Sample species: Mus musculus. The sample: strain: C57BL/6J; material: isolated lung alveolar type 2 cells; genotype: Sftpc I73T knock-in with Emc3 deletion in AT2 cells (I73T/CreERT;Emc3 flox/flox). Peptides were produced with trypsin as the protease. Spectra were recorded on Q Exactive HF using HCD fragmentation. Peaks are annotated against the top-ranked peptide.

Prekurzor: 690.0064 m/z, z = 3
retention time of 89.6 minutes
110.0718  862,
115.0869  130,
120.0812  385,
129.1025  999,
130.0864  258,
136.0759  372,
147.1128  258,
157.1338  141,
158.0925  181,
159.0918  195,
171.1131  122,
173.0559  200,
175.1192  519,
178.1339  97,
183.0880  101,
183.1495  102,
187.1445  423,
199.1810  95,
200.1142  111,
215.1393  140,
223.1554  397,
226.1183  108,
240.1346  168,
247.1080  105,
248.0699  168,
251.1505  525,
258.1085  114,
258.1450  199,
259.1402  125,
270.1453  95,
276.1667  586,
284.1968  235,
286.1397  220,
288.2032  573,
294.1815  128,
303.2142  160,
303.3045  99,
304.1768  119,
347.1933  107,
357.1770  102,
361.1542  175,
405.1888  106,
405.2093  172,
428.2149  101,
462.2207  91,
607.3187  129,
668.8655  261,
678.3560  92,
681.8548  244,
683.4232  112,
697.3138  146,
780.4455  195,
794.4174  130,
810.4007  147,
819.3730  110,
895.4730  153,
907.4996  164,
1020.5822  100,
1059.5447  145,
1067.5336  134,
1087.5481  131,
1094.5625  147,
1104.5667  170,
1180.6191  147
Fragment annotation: 147.1128 = y1; 347.1933 = y3; 462.2207 = y4; 819.3730 = y7; 251.1505 = b2; 607.3187 = b6; 678.3560 = b7; 129.1025 = y1-H2O; 130.0864 = y1-NH3; 258.1450 = y2-H2O; 304.1768 = b3-H2O; 223.1554 = a2; 258.1085 = internal AGE; 286.1397 = internal GEV; 357.1770 = internal AGEV; 110.0718 = imm H; 159.0918 = imm W
Proposed sequence: HLAGEVAKEWQELDDAEK
Estimated probability: 0.90
Modified residues: none
Formula: C90H138N24O32
Backbone bonds with an ion: 7 of 17
Protein: 26S proteasome non-ATPase regulatory subunit 2 (Psmd2, Q8VDM4)
Residues: 161-178
Organism: Mus musculus
Observed mass: 2066.997 Da
Residues whose order the peaks leave open: H1-L2, A3-V6, K8-Q11, E12-D14, A16-E17